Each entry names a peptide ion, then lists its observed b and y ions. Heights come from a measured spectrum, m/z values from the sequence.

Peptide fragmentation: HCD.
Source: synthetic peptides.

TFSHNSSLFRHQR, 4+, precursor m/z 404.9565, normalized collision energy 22
mass 249.123 rel 5.0 ann b2
mass 294.132 rel 1.0 ann b5 2+
mass 372.207 rel 3.0 ann y5 2+
mass 427.890 rel 14.0 ann y10 3+
mass 428.749 rel 5.0 ann y6 2+
mass 456.901 rel 100.0 ann y11 3+
mass 472.265 rel 7.0 ann y7 2+
mass 505.924 rel 60.0 ann y12 3+
mass 515.781 rel 7.0 ann y8 2+
mass 572.802 rel 20.0 ann y9 2+
mass 641.332 rel 4.0 ann y10 2+
mass 684.848 rel 1.0 ann y11 2+

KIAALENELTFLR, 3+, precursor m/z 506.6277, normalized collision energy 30
mass 175.119 rel 10.0 ann y1
mass 218.139 rel 1.0 ann y3 2+
mass 242.186 rel 2.0 ann b2
mass 268.663 rel 3.0 ann y4 2+
mass 288.203 rel 10.0 ann y2
mass 313.223 rel 4.0 ann b3
mass 313.697 rel 1.0 ann b6 2+
mass 325.205 rel 1.0 ann y5 2+
mass 384.261 rel 10.0 ann b4
mass 435.271 rel 30.0 ann y3
mass 497.345 rel 19.0 ann b5
mass 536.319 rel 100.0 ann y4
mass 626.387 rel 13.0 ann b6
mass 649.403 rel 37.0 ann y5
mass 740.430 rel 12.0 ann b7
mass 778.446 rel 7.0 ann y6
mass 869.473 rel 21.0 ann b8
mass 892.489 rel 6.0 ann y7
mass 982.557 rel 2.0 ann b9

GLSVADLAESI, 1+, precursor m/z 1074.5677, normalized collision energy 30
mass 171.113 rel 11.0 ann b2
mass 258.145 rel 27.0 ann b3
mass 357.213 rel 31.0 ann b4
mass 428.250 rel 34.0 ann b5
mass 543.277 rel 37.0 ann b6
mass 656.361 rel 100.0 ann b7
mass 727.398 rel 33.0 ann b8

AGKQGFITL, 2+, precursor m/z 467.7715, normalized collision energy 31
mass 129.066 rel 5.0 ann b2
mass 132.102 rel 45.0 ann y1
mass 233.150 rel 100.0 ann y2
mass 257.161 rel 5.0 ann b3
mass 295.158 rel 6.0 ann b6 2+
mass 385.219 rel 11.0 ann b4
mass 402.224 rel 9.0 ann b8 2+
mass 442.241 rel 6.0 ann b5
mass 589.309 rel 42.0 ann b6
mass 702.393 rel 32.0 ann b7
mass 803.441 rel 9.0 ann b8
mass 863.499 rel 6.0 ann y8

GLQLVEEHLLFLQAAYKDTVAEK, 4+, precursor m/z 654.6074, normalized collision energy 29
mass 147.113 rel 40.0 ann y1
mass 171.113 rel 48.0 ann b2
mass 299.171 rel 48.0 ann b3
mass 347.193 rel 12.0 ann y3
mass 412.255 rel 12.0 ann b4
mass 477.251 rel 12.0 ann y8 2+
mass 547.309 rel 12.0 ann y5
mass 548.288 rel 8.0 ann y10 2+
mass 612.317 rel 28.0 ann y11 2+
mass 616.340 rel 24.0 ann y16 3+
mass 659.354 rel 12.0 ann y17 3+
mass 662.336 rel 16.0 ann y6
mass 668.859 rel 16.0 ann y12 2+
mass 702.369 rel 28.0 ann y18 3+
mass 735.391 rel 100.0 ann y19 3+
mass 742.393 rel 32.0 ann y13 2+
mass 773.086 rel 96.0 ann y20 3+
mass 790.430 rel 24.0 ann y7
mass 798.935 rel 28.0 ann y14 2+
mass 815.772 rel 20.0 ann y21 3+
mass 853.467 rel 8.0 ann y22 3+
mass 855.477 rel 24.0 ann y15 2+
mass 924.007 rel 20.0 ann y16 2+
mass 953.494 rel 32.0 ann y8
mass 988.528 rel 12.0 ann y17 2+
mass 1024.531 rel 20.0 ann y9
mass 1053.049 rel 20.0 ann y18 2+
mass 1095.568 rel 20.0 ann y10
mass 1223.627 rel 12.0 ann y11

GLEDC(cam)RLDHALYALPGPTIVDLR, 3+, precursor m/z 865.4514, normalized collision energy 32
mass 171.113 rel 3.0 ann b2
mass 175.119 rel 5.0 ann y1
mass 288.203 rel 37.0 ann y2
mass 403.230 rel 2.0 ann y3
mass 407.245 rel 5.0 ann y7 2+
mass 484.282 rel 9.0 ann y9 2+
mass 502.298 rel 3.0 ann y4
mass 548.746 rel 34.0 ann b9 2+
mass 584.264 rel 71.0 ann b10 2+
mass 615.382 rel 2.0 ann y5
mass 640.806 rel 56.0 ann b11 2+
mass 716.430 rel 2.0 ann y6
mass 722.338 rel 40.0 ann b12 2+
mass 757.856 rel 39.0 ann b13 2+
mass 813.483 rel 6.0 ann y7
mass 814.398 rel 4.0 ann b14 2+
mass 870.504 rel 11.0 ann y8
mass 959.425 rel 9.0 ann b8
mass 967.557 rel 100.0 ann y9
mass 1010.571 rel 2.0 ann y18 2+
mass 1080.641 rel 8.0 ann y10
mass 1096.484 rel 3.0 ann b9
mass 1151.678 rel 8.0 ann y11
mass 1167.521 rel 2.0 ann b10
mass 1280.605 rel 2.0 ann b11
mass 1314.742 rel 5.0 ann y12
mass 1427.826 rel 1.0 ann y13
mass 1514.706 rel 2.0 ann b13
mass 1627.790 rel 4.0 ann b14

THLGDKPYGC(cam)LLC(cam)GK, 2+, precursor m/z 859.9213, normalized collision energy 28
mass 204.134 rel 18.0 ann y2
mass 239.114 rel 95.0 ann b2
mass 352.198 rel 64.0 ann b3
mass 364.165 rel 57.0 ann y3
mass 477.249 rel 20.0 ann y4
mass 524.246 rel 41.0 ann b5
mass 652.341 rel 42.0 ann b6
mass 740.868 rel 62.0 ann y13 2+
mass 758.358 rel 29.0 ann b13 2+
mass 786.869 rel 12.0 ann b14 2+
mass 807.385 rel 19.0 ann y7
mass 809.397 rel 28.0 ann y14 2+
mass 1067.501 rel 100.0 ann y9
mass 1195.596 rel 27.0 ann y10
mass 1242.594 rel 16.0 ann b11
mass 1355.678 rel 42.0 ann b12
mass 1367.645 rel 86.0 ann y12
mass 1480.729 rel 53.0 ann y13

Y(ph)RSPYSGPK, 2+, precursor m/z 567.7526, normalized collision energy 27
mass 147.113 rel 13.0 ann y1
mass 244.166 rel 96.0 ann y2
mass 301.187 rel 60.0 ann y3
mass 388.219 rel 43.0 ann y4
mass 400.138 rel 17.0 ann b2
mass 446.173 rel 9.0 ann b7 2+
mass 446.238 rel 3.0 ann y8 2+
mass 487.170 rel 13.0 ann b3
mass 494.700 rel 6.0 ann b8 2+
mass 551.282 rel 3.0 ann y5
mass 648.335 rel 26.0 ann y6
mass 735.367 rel 32.0 ann y7
mass 747.286 rel 44.0 ann b5
mass 834.318 rel 28.0 ann b6
mass 891.340 rel 100.0 ann b7
mass 988.392 rel 3.0 ann b8

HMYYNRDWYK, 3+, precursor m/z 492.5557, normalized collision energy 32
mass 147.113 rel 70.0 ann y1
mass 269.107 rel 77.0 ann b2
mass 310.176 rel 26.0 ann y2
mass 432.170 rel 14.0 ann b3
mass 433.192 rel 4.0 ann b6 2+
mass 441.217 rel 1.0 ann y6 2+
mass 490.706 rel 100.0 ann b7 2+
mass 496.255 rel 16.0 ann y3
mass 522.749 rel 9.0 ann y7 2+
mass 583.745 rel 45.0 ann b8 2+
mass 595.233 rel 4.0 ann b4
mass 604.280 rel 35.0 ann y8 2+
mass 611.282 rel 4.0 ann y4
mass 665.277 rel 15.0 ann b9 2+
mass 669.800 rel 44.0 ann y9 2+
mass 767.383 rel 2.0 ann y5
mass 881.426 rel 9.0 ann y6
mass 980.404 rel 9.0 ann b7
mass 1044.490 rel 12.0 ann y7
mass 1166.484 rel 8.0 ann b8
mass 1207.553 rel 3.0 ann y8

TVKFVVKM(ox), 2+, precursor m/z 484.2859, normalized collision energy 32
mass 166.053 rel 100.0 ann y1
mass 201.123 rel 40.0 ann b2
mass 294.148 rel 83.0 ann y2
mass 329.218 rel 16.0 ann b3
mass 384.228 rel 87.0 ann y6 2+
mass 393.217 rel 51.0 ann y3
mass 401.763 rel 3.0 ann b7 2+
mass 433.762 rel 13.0 ann y7 2+
mass 476.287 rel 33.0 ann b4
mass 492.285 rel 43.0 ann y4
mass 575.355 rel 51.0 ann b5
mass 639.353 rel 94.0 ann y5
mass 674.424 rel 20.0 ann b6
mass 767.448 rel 95.0 ann y6
mass 802.519 rel 4.0 ann b7

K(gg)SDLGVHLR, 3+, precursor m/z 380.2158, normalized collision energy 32
mass 175.119 rel 36.0 ann y1
mass 213.135 rel 57.0 ann y3 2+
mass 262.669 rel 7.0 ann y4 2+
mass 288.203 rel 38.0 ann y2
mass 291.180 rel 29.0 ann y5 2+
mass 347.722 rel 44.0 ann y6 2+
mass 405.235 rel 14.0 ann y7 2+
mass 425.262 rel 96.0 ann y3
mass 445.204 rel 5.0 ann b3
mass 448.751 rel 34.0 ann y8 2+
mass 524.330 rel 20.0 ann y4
mass 558.288 rel 11.0 ann b4
mass 581.352 rel 100.0 ann y5
mass 615.310 rel 3.0 ann b5
mass 694.436 rel 32.0 ann y6
mass 809.463 rel 15.0 ann y7
mass 896.495 rel 26.0 ann y8

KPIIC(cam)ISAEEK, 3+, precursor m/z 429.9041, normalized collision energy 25
mass 147.113 rel 13.0 ann y1
mass 226.155 rel 4.0 ann b2
mass 276.155 rel 13.0 ann y2
mass 282.137 rel 11.0 ann y5 2+
mass 306.681 rel 14.0 ann b5 2+
mass 339.239 rel 10.0 ann b3
mass 405.198 rel 7.0 ann y3
mass 406.739 rel 6.0 ann b7 2+
mass 418.695 rel 2.0 ann y7 2+
mass 452.323 rel 34.0 ann b4
mass 476.235 rel 28.0 ann y4
mass 563.267 rel 100.0 ann y5
mass 571.300 rel 2.0 ann b10 2+
mass 612.354 rel 62.0 ann b5
mass 676.351 rel 23.0 ann y6
mass 725.438 rel 13.0 ann b6
mass 812.470 rel 1.0 ann b7
mass 836.382 rel 3.0 ann y7